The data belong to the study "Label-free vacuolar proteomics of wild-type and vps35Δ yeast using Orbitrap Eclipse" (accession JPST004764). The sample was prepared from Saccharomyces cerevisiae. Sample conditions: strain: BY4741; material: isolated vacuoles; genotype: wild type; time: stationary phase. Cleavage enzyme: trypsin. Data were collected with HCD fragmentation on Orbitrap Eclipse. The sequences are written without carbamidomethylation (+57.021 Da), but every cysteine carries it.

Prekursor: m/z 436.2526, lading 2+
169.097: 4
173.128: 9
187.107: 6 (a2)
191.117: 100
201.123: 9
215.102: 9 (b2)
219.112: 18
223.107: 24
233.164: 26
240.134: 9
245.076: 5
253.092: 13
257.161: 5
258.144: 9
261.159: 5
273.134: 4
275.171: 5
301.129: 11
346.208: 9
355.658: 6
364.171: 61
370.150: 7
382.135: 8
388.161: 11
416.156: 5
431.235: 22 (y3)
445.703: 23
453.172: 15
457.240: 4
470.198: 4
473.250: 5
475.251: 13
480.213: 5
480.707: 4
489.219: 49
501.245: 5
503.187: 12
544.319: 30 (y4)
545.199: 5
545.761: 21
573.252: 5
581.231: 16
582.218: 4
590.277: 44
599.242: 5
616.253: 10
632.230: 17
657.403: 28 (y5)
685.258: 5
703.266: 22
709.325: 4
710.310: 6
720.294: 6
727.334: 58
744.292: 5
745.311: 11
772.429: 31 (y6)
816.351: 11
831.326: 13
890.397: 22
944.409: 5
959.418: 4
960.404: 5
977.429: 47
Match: VDIIQQR
ID confidence: highly likely
Modifications: none
Calculated mass: 870.4923 Da
Mass error: -1.9 ppm
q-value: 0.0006
Source protein: Vacuolar transporter chaperone complex subunit 2 (VTC2, P43585)
Location: 751-757
Organism: Saccharomyces cerevisiae
Order not fixed by the main ion series: Q5-R7